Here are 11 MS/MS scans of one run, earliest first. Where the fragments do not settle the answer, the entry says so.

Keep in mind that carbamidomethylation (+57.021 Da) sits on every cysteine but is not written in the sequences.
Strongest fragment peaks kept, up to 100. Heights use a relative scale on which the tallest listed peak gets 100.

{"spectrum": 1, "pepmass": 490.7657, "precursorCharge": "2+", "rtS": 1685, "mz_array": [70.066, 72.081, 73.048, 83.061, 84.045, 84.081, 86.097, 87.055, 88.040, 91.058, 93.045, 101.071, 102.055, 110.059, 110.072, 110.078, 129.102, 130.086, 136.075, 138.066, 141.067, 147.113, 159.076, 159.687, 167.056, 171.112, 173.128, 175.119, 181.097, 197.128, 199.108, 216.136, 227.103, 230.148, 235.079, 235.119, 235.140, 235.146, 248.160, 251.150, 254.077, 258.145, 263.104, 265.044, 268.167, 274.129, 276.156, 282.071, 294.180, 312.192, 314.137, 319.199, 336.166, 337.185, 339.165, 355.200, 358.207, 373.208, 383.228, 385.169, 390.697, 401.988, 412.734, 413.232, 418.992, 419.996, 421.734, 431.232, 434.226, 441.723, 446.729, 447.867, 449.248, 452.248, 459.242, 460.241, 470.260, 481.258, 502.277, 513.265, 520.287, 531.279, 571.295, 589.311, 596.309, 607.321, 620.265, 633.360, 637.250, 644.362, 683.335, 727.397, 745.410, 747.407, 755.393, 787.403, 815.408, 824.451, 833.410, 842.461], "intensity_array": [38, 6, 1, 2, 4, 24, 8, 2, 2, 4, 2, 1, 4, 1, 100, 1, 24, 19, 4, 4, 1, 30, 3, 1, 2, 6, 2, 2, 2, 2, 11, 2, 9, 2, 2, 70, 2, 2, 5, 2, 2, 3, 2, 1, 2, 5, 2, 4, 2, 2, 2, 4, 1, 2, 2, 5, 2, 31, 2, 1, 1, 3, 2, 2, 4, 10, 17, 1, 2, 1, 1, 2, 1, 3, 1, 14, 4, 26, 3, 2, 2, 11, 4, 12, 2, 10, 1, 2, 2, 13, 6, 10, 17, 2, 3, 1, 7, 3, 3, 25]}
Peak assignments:
110.072  H immonium
235.119  b2
70.066  P immonium
373.208  y3
147.113  y1
481.258  parent-H2O++
842.461  y8
129.102  y1-H2O
84.081  K-NH3 immonium
130.086  y1-NH3
745.410  y7
421.734  y8++
460.241  y4
644.362  y6
589.311  b6-H2O
199.108  int PT
531.279  y5
727.397  y7-H2O
607.321  b6
227.103  int PE
86.097  L/I immonium
815.408  b8-H2O
171.112  int PT-CO
355.200  y3-H2O
84.045  E-H2O immonium
470.260  int PTIAS
102.055  E immonium
824.451  y8-H2O
258.145  y2-H2O
833.410  b8
159.076  int AS
502.277  b5-H2O
312.192  int PTI
520.287  b5
181.097  int PT-H2O
294.180  int PTI-H2O
513.265  y5-H2O
276.156  y2
314.137  int SPE
383.228  int PTIA
449.248  b4
141.067  int AS-H2O
385.169  int ASPE
336.166  b3
Leading candidate: HPTIASPEK as its M+1 isotope (confident, 99%)
Protein match: Carboxy-processing protease (PBR_0012, D8DXI2) | Residues: 423-431

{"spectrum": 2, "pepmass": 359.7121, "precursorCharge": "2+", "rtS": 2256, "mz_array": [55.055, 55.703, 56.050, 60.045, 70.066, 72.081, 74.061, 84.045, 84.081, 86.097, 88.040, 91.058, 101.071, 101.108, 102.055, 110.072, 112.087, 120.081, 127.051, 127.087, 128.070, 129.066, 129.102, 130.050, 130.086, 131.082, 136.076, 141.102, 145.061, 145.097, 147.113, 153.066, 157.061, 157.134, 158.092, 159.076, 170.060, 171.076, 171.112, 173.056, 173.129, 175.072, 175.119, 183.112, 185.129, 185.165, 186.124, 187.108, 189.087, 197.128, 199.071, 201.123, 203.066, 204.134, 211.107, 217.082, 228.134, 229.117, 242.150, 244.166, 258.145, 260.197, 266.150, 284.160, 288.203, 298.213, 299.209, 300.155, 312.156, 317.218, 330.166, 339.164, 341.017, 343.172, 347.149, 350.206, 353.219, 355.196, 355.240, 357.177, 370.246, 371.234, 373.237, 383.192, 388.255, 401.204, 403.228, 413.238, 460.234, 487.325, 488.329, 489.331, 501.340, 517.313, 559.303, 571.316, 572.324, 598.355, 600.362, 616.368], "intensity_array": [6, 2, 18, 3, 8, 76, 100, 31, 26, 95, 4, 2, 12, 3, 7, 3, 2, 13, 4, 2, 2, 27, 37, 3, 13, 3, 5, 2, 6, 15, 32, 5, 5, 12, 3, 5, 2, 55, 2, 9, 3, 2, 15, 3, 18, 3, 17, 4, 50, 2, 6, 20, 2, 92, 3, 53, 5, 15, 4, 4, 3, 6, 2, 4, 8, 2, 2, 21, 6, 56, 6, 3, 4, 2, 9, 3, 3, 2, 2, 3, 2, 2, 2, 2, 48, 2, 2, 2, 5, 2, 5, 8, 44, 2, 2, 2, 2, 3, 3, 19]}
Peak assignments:
74.061  a1
86.097  L/I immonium
204.134  y2
317.218  y3
217.082  b2
189.087  a2
388.255  y4
501.340  y5
129.102  y1-H2O
147.113  y1
84.081  K-NH3 immonium
300.155  int DLA
201.123  int DL-CO
616.368  y6
185.129  int LA
186.124  y2-H2O
229.117  int DL
130.086  y1-NH3
157.134  int LA-CO
330.166  b3
199.071  b2-H2O
312.156  b3-H2O
88.040  D immonium
242.150  int ALG
187.108  y2-NH3
101.108  K immonium
598.355  y6-H2O
350.206  parent-H2O++
298.213  int LAL
299.209  y3-H2O
370.246  y4-H2O
401.204  b4
413.238  int DLAL
383.192  b4-H2O
171.112  int LG
Leading candidate: TDLALGK as its M+1 isotope (confident, 99%)
Protein match: Glyoxalase family protein (PBR_0445, D8DUG5) | Residues: 46-52

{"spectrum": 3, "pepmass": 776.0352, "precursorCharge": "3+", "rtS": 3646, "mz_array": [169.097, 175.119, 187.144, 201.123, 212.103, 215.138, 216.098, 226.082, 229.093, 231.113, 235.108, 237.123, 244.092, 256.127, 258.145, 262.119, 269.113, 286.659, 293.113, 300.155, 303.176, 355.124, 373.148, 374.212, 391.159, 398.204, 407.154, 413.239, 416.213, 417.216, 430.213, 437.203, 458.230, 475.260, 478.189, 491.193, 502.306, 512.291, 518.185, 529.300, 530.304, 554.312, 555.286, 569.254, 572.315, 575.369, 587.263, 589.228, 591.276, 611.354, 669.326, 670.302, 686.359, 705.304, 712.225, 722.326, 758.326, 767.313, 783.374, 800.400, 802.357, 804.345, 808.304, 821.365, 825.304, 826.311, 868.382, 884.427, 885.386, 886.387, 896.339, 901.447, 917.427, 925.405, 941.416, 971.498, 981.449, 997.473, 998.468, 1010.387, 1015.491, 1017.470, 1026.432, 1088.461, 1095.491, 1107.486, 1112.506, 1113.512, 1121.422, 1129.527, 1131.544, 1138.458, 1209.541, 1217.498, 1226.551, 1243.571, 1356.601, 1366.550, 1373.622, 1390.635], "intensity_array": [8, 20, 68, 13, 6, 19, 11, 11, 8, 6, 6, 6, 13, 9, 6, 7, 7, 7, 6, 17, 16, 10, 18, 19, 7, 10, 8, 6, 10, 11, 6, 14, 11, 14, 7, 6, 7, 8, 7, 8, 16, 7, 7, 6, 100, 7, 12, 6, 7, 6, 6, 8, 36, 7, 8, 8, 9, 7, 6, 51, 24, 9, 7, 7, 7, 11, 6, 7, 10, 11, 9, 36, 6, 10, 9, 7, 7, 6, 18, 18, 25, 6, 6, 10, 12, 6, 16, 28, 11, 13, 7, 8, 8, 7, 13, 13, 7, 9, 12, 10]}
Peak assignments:
572.315  y5
187.144  a2
800.400  y7
686.359  y6
901.447  y8
1113.512  y10-NH3 iso1
1015.491  y9
175.119  y1
374.212  y3
215.138  b2
998.468  y9-NH3
1112.506  y10-NH3
303.176  y2
475.260  y4
1129.527  y10
244.092  int EN
1243.571  y11
1226.551  y11-NH3
587.263  b5
1373.622  y12-NH3
216.098  int NT
226.082  int EN-H2O
458.230  b4
398.204  int PTAQ
1390.635  y12
804.345  b7-NH3
407.154  int NEY
229.093  int NN
555.286  y5-NH3
478.189  int NEYA
884.427  y8-NH3
286.659  y5++
554.312  y5-H2O
821.365  b7
262.119  int FN
293.113  int EY
783.374  y7-NH3
235.108  int YA
997.473  y9-H2O
669.326  y6-NH3
212.103  int NP
917.427  b8-NH3
569.254  b5-H2O
Leading candidate: TIENEYALFNNNTNNPTAQR as its M+2 isotope (confident, 99%)
Protein match: Outer membrane protein transport protein (Ompp1/fadl/todx) (PBR_2302, D8DU37) | Residues: 77-96

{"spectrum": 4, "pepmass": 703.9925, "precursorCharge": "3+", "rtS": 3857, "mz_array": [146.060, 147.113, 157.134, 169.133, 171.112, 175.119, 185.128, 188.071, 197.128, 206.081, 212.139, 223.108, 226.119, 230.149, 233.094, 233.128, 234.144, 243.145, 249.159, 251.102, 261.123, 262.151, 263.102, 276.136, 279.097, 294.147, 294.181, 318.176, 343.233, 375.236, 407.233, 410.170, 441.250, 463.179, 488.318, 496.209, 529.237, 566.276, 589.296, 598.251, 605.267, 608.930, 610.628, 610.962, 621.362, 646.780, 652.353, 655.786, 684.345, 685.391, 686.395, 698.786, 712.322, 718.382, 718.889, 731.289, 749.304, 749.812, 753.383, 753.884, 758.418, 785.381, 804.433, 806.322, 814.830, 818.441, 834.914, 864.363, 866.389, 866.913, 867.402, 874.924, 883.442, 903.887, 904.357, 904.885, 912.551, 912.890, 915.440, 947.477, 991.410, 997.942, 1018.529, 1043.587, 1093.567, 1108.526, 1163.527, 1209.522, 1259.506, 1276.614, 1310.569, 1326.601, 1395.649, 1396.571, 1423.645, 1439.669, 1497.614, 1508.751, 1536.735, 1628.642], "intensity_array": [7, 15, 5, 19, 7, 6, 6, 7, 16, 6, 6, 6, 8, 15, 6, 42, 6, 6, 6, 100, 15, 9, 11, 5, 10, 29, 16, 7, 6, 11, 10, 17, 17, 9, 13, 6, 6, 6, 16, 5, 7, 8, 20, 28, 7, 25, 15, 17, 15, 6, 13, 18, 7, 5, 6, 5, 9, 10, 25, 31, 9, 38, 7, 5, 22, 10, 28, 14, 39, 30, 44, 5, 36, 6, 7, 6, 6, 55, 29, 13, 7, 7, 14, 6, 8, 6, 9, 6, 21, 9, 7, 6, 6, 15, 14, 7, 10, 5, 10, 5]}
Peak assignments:
251.102  a2
785.381  y13++
883.442  y15-CH4SO++
753.884  y13-CH4SO++ iso1
866.913  y14++
294.147  y2
915.440  y15++
834.914  y14-CH4SO++
610.962  y15+++ iso1
753.383  y13-CH4SO++
610.628  y15+++
230.149  y2-CH4SO
147.113  y1
684.345  y11++
652.353  y11-CH4SO++
407.233  y3
279.097  b2
463.179  int PYSD
621.362  y5
343.233  y3-CH4SO
529.237  int NREE
276.136  y2-H2O
Leading candidate: DYPYSDNREEFATLIM(ox)K as its M+2 isotope (confident, 99%)
Protein match: Outer membrane assembly lipoprotein YfiO (yfiO, D8DYB0) | Residues: 204-220

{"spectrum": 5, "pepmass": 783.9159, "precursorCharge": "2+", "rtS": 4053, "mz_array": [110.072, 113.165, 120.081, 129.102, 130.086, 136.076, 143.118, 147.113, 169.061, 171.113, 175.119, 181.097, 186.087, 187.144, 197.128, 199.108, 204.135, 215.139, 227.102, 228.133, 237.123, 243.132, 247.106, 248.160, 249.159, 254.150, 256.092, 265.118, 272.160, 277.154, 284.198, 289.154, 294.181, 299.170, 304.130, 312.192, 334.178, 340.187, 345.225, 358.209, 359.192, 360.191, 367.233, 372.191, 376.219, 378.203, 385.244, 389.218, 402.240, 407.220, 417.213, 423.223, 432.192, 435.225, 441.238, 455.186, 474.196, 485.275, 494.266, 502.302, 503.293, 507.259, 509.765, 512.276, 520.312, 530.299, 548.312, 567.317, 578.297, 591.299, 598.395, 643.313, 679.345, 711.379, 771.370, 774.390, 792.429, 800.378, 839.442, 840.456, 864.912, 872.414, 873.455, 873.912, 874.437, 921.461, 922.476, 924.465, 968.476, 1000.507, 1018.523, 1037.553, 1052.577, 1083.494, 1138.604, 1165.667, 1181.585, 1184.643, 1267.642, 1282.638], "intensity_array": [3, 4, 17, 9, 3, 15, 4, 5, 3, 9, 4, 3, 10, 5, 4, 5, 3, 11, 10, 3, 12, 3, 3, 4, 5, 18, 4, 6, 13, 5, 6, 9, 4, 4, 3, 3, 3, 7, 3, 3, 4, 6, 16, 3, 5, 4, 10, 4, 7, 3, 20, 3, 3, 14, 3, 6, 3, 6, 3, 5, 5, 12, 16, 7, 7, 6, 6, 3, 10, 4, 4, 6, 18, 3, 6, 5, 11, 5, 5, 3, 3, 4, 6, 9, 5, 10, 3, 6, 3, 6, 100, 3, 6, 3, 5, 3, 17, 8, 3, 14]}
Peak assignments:
1018.523  y9
679.345  y6
254.150  int GIT-H2O
1181.585  y10
509.765  y9++
367.233  b4-H2O
136.076  Y immonium
1282.638  y11
435.225  int GITY
272.160  int GIT
237.123  int TY-CO
507.259  y4
792.429  y7
215.139  int IT
578.297  y5
227.102  int PE
385.244  b4
129.102  y1-H2O
171.113  b2
520.312  a5
340.187  int PEI
265.118  int TY
548.312  b5
530.299  b5-H2O
1000.507  y9-H2O
360.191  int ITY-H2O
284.198  b3
643.313  int PEITAM
147.113  y1
376.219  y3
187.144  int IT-CO
199.108  int PE-CO
197.128  int IT-H2O
143.118  a2
359.192  y3-NH3
248.160  y2
378.203  int ITY
591.299  y10++
358.209  y3-H2O
247.106  int TY-H2O
304.130  int TAM
243.132  int EI
432.192  int TAMQ
130.086  y1-NH3
Leading candidate: LGITYPEITAMQTK as its M+1 isotope (confident, 99%)
Protein match: Pyruvate, phosphate dikinase (ppdK, D8DWY7) | Residues: 703-716

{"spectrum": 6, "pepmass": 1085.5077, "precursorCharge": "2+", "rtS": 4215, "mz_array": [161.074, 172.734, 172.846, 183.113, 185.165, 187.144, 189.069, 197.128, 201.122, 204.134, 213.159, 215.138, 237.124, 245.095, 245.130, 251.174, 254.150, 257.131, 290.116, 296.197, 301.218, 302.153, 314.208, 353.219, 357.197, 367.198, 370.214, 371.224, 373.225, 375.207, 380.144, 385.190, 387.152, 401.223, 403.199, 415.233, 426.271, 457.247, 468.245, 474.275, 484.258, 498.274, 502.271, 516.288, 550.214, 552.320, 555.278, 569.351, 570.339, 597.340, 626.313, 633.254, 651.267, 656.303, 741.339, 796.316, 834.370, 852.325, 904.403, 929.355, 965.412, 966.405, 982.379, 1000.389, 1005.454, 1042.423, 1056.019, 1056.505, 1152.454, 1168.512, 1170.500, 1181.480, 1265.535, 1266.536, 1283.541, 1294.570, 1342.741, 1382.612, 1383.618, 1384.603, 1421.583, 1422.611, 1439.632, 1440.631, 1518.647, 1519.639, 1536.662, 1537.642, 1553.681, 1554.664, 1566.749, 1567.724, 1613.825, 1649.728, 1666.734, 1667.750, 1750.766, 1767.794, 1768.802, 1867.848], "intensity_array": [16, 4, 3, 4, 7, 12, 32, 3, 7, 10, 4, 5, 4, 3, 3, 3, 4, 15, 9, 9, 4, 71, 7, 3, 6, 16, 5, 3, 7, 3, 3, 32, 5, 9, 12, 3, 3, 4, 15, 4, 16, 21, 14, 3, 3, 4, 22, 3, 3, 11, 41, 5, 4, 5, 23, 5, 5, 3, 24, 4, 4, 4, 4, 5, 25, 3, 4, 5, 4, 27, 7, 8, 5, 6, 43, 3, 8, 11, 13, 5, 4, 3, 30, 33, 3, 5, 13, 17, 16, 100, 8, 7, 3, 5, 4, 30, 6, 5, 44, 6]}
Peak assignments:
1554.664  y14
302.153  b3
1768.802  y16
1283.541  y11
626.313  y6
1440.631  y13 iso1
189.069  b2
1439.632  y13
1667.750  y15
1168.512  y10
1005.454  y9
904.403  y8
741.339  y7
555.278  y5
1537.642  y14-NH3
484.258  b5-H2O
161.074  a2
367.198  y3
468.245  y4
502.271  b5
1536.662  y14-H2O
1383.618  y12 iso1
187.144  int TI-CO
597.340  b6-H2O
1382.612  y12
204.134  y2
296.197  int LVT-H2O
401.223  b4
314.208  int LVT
201.122  int VT
185.165  int LV-CO
373.225  a4
1266.536  y11-H2O iso1
1750.766  y16-H2O
1867.848  y17
1056.505  y19++
215.138  int TI
1265.535  y11-H2O
387.152  int N(deam)GVD
1649.728  y15-H2O
834.370  y15++
213.159  int LV
474.275  a5
183.113  int VT-H2O
245.130  int ML
197.128  int TI-H2O
1422.611  y13-NH3
380.144  int DYT
Leading candidate: GMLVTIN(deam)GVDYTYDASTYGK as its M+1 isotope (fairly confident, 90%)
Protein match: Putative RagA protein (PBR_0001, D8DXH1) | Residues: 864-883

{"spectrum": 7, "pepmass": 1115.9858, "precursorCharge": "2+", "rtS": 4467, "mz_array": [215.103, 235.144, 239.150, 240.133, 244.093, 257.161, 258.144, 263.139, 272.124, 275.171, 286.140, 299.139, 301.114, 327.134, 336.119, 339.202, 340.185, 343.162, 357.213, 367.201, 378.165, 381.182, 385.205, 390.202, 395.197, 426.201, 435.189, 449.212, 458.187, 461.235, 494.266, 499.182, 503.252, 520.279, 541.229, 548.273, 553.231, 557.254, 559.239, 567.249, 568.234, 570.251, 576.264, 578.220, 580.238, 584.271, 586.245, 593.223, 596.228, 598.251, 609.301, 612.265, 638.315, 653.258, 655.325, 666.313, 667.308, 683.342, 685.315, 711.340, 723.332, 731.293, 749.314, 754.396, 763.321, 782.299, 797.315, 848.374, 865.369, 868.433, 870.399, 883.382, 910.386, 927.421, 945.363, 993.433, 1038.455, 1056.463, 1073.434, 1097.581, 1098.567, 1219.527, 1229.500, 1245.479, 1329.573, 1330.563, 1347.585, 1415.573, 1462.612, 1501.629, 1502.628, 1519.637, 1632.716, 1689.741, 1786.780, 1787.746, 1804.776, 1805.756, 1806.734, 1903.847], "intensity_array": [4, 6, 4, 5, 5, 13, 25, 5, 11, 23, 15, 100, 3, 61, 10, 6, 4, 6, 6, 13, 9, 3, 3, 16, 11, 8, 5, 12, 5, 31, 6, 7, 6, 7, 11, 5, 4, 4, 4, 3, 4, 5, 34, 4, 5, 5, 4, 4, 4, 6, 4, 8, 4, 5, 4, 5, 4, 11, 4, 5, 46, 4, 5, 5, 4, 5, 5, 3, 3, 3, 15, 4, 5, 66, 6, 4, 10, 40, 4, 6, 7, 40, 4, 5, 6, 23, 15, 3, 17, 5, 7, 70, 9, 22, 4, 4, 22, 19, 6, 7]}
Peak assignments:
299.139  a2
1519.637  y13
927.421  y8
327.134  b2
723.332  y6
1219.527  y10
1056.463  y9
576.264  y5
461.235  y4
258.144  y2-NH3
275.171  y2
1330.563  y11-NH3
1804.776  y16
1689.741  y15
1462.612  y12
390.202  y3
1347.585  y11
286.140  int DGL
870.399  y7
257.161  y2-H2O
683.342  a6
541.229  b4
272.124  int VDG
1038.455  y9-H2O
378.165  int YVD
1632.716  y14
426.201  b3
1502.628  y13-H2O iso1
1903.847  y17
235.144  int YV-CO
598.251  b5
343.162  int DGLG
1329.573  y11-H2O
435.189  int YVDG
244.093  int DQ
263.139  int YV
1501.629  y13-H2O
711.340  b6
580.238  b5-H2O
910.386  y8-NH3
1787.746  y16-NH3
993.433  b9-H2O
883.382  b8
559.239  y5-NH3
215.103  int VD
301.114  int GDQ
865.369  b8-H2O
Leading candidate: YYVDGLGDQYEGFFDADQK as its M+1 isotope (confident, 99%)
Protein match: Endopeptidase PepO (pepO, D8DYM9) | Residues: 133-151

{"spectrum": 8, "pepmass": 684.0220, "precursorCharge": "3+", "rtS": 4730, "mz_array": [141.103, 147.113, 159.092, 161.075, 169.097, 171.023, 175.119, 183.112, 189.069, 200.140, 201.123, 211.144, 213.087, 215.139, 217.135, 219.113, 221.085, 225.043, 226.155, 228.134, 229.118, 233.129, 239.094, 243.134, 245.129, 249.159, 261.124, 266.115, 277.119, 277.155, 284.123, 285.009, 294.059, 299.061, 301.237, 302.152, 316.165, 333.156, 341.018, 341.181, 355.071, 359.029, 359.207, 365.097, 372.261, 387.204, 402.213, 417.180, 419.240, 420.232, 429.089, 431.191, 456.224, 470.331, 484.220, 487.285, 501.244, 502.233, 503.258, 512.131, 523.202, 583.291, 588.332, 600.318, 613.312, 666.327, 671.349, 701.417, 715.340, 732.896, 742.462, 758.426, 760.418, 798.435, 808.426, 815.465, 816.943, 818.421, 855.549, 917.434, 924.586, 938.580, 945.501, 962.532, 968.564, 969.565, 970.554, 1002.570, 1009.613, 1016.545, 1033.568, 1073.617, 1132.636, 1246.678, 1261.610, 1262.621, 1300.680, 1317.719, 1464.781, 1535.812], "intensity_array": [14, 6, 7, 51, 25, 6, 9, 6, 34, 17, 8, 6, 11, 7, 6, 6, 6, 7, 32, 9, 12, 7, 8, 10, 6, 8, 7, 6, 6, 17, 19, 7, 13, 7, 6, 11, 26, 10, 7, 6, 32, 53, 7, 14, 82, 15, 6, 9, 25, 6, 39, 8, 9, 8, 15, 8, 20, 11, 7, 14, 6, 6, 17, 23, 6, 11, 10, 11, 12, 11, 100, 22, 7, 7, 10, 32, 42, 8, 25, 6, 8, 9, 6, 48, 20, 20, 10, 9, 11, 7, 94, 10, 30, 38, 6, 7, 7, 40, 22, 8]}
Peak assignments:
1033.568  y9
372.261  y3
161.075  a2
962.532  y8
816.943  y15++
1317.719  y12
1246.678  y11
189.069  b2
815.465  y7
1132.636  y10
316.165  int PAF
600.318  int PAFANV
1464.781  y13
501.244  int PAFAN
284.123  int DPA
588.332  y5
387.204  int PAFA
701.417  y6
732.896  y13++
302.152  b3
333.156  int FAN
808.426  y15-NH3++
417.180  b4
1535.812  y14
487.285  y4
431.191  int DPAF
1016.545  y9-NH3
1300.680  y12-NH3
798.435  y7-NH3
147.113  y1
341.181  int DPK
945.501  y8-NH3
Leading candidate: GMLDPAFANVAFNLTDPKK as its M+1 isotope (confident, 99%)
Protein match: Peptidyl-prolyl cis-trans isomerase family protein (PBR_2815, D8DZV4) | Residues: 272-290

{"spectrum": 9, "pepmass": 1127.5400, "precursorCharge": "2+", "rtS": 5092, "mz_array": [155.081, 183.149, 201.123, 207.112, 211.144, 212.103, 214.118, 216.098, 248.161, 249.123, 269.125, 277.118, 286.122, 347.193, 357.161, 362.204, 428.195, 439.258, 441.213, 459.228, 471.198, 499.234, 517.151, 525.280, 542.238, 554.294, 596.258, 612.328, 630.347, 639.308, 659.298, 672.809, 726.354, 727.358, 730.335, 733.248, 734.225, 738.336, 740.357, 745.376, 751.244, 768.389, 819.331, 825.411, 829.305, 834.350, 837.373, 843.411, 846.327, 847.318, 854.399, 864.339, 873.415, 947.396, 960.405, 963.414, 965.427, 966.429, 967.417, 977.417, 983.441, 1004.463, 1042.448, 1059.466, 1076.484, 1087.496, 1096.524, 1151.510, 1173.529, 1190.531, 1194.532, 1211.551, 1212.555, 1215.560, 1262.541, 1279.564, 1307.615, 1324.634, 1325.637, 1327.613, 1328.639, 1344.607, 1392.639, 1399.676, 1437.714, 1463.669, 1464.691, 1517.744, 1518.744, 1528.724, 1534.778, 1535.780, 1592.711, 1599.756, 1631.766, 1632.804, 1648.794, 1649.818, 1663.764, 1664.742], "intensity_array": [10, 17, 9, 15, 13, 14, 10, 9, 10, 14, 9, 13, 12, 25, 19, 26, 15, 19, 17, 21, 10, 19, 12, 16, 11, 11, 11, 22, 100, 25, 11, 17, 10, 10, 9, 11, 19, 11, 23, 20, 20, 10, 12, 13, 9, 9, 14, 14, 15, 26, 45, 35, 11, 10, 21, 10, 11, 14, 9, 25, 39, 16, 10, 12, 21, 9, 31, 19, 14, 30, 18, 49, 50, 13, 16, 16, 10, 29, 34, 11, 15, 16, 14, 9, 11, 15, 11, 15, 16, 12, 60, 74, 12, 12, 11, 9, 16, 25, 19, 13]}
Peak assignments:
630.347  y6
362.204  a3
347.193  y3
612.328  y6-H2O
459.228  b4-H2O
745.376  y7
1151.510  y10
1663.764  y15
1004.463  y9
1279.564  y11
1262.541  y11-NH3
1463.669  y13
843.411  b8-H2O
1392.639  y12
249.123  a2
277.118  b2
1215.560  y11-CH4SO
1592.711  y14
1599.756  y15-CH4SO
1528.724  y14-CH4SO
873.415  y8
727.358  y7-H2O
Leading candidate: EFLSIAEALQM(ox)MQDPSVAEK as its M+1 isotope (fairly confident, 95%)
Protein match: Uncharacterized protein (PBR_1007, D8DXF7) | Residues: 23-42

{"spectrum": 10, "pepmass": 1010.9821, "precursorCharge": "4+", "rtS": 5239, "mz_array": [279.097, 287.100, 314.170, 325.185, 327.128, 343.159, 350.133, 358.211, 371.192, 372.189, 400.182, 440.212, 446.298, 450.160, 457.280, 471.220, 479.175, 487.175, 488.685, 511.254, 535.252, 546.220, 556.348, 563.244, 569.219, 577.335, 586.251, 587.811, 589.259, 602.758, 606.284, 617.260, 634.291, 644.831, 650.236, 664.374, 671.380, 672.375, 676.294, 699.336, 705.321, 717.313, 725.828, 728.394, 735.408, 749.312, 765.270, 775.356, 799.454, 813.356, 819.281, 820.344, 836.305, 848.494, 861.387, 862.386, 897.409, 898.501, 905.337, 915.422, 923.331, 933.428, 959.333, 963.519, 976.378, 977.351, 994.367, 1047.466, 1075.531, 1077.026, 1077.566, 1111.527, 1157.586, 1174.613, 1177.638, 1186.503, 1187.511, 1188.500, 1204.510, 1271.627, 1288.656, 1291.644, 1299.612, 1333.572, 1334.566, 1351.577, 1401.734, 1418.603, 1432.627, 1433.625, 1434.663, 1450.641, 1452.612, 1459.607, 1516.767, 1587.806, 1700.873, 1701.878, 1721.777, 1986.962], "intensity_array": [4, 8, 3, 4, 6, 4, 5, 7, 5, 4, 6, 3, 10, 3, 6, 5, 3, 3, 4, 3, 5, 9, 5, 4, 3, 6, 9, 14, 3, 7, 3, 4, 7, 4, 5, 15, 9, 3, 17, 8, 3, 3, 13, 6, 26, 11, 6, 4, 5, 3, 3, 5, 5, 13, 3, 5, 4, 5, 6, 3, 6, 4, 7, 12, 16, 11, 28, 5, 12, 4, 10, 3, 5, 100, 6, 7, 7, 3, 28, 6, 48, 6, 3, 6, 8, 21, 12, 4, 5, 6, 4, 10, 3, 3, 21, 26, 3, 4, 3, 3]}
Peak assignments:
1174.613  y11
1288.656  y12
994.367  b10
1204.510  b12
1587.806  y15
735.408  y7
1351.577  b13
1516.767  y14
976.378  b10-H2O
664.374  y6
587.811  y11++
848.494  y8
1401.734  y13
963.519  y9
1075.531  y20++
977.351  b10-NH3
446.298  y4
1450.641  b14
1077.566  y10
671.380  int PLFVVD
1334.566  b13-NH3
287.100  int GND
358.211  int PLF
1187.511  b12-H2O iso1
1186.503  b12-H2O
327.128  int PND
457.280  int PLFV
765.270  b7
923.331  b9
400.182  int N(deam)GNI
1271.627  y12-NH3
577.335  y5
1333.572  b13-H2O
1433.625  b14-NH3
905.337  b9-H2O
1157.586  y11-NH3
1432.627  b14-H2O
556.348  int PLFVV
650.236  b6
350.133  b3
836.305  b8
371.192  int VVDG
1701.878  y16 iso1
279.097  b2
343.159  int DIN
325.185  int INP
644.831  y12++
440.212  int DINP
511.254  int PNDIA
1721.777  b17
479.175  b4
314.170  int VVD
819.281  b8-NH3
1986.962  y19
450.160  int YN(deam)GN
1700.873  y16
Leading candidate: YDAEGNDASAPLFVVDGVAYN(deam)GNIADINPNDIASMSVLK (leaning, 75%) or YDAEGNDASAPLFVVDGVAYNGN(deam)IADINPNDIASMSVLK (doubtful, 10%)
Protein match: Putative RagA protein (PBR_0001, D8DXH1) | Residues: 167-205

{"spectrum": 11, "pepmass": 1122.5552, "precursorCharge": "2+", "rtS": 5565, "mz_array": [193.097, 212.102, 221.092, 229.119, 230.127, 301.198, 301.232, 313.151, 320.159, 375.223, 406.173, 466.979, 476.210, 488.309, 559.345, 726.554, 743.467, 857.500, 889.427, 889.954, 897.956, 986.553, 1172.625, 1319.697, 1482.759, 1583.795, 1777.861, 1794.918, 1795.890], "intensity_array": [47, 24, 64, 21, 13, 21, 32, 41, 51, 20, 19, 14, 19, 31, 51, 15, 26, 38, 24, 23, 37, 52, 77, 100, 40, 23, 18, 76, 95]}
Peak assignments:
1319.697  y11
1172.625  y10
1794.918  y15
221.092  b2
986.553  y9
559.345  y5
320.159  b3
193.097  a2
313.151  int PNT
1482.759  y12
857.500  y8
897.956  y15++
488.309  y4
743.467  y7
212.102  int PN
889.427  y15-NH3++
1583.795  y13
229.119  int VE
375.223  y3
476.210  int PNTY
1777.861  y15-NH3
Leading candidate: GYVEPNTYFWENAIALLDK as its M+1 isotope (confident, 99%)
Protein match: YARHG domain-containing protein (PBR_0857, D8E0N2) | Residues: 553-571

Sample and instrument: Source organism: Segatella baroniae B14. Proteins were digested with trypsin. These are HCD spectra acquired on Q Exactive HF.